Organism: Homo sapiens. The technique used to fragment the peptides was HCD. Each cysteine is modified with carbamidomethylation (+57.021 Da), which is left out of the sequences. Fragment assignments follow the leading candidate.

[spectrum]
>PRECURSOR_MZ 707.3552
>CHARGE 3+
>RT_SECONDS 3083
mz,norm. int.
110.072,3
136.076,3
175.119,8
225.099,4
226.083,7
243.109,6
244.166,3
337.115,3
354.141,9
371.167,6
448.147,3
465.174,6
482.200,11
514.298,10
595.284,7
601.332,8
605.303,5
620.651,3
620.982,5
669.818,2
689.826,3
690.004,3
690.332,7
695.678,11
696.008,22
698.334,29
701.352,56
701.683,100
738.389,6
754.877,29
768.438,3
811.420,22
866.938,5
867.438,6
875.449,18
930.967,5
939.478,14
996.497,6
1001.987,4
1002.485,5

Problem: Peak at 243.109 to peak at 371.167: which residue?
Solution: The match is glutamine (Q): gap 128.058, residue mass 128.059.

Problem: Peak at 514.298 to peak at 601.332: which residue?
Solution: That is a gap of 87.034, so it matches serine (S) (residue mass 87.032).

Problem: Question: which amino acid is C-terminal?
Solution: Arginine (R)

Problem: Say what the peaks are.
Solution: H immonium at 110.072, y1 at 175.119, b2-H2O at 225.099, b2-NH3 at 226.083, b2 at 243.109, b3-NH3 at 354.141, b3 at 371.167, b4-NH3 at 482.200, y4 at 514.298, b5-NH3 at 595.284, y5 at 601.332, y10++ at 605.303, y11++ at 669.818, y12-NH3++ at 689.826, y12++ at 698.334, parent-H2O+++ at 701.352, parent-NH3+++ at 701.683, y6 at 738.389, y13++ at 754.877, y14++ at 811.420, y15-NH3++ at 866.938, y7 at 867.438, y15++ at 875.449, y16-NH3++ at 930.967, y16++ at 939.478, y17++ at 996.497

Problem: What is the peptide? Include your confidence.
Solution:
  QNQQLLGERGEEHSPLER (confident, 99%)

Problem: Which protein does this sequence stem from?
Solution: Voltage-dependent L-type calcium channel subunit beta-3 (CACNB3, P54284), residues 380 to 397.

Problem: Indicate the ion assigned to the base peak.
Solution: What appears at m/z 701.683 is parent-NH3+++, namely the whole peptide after loss of ammonia.

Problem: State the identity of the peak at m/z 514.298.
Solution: The peak at m/z 514.298 is the ion y4, which here means the last 4 residues (PLER), charge 1+.

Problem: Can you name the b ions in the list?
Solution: b2 and b3.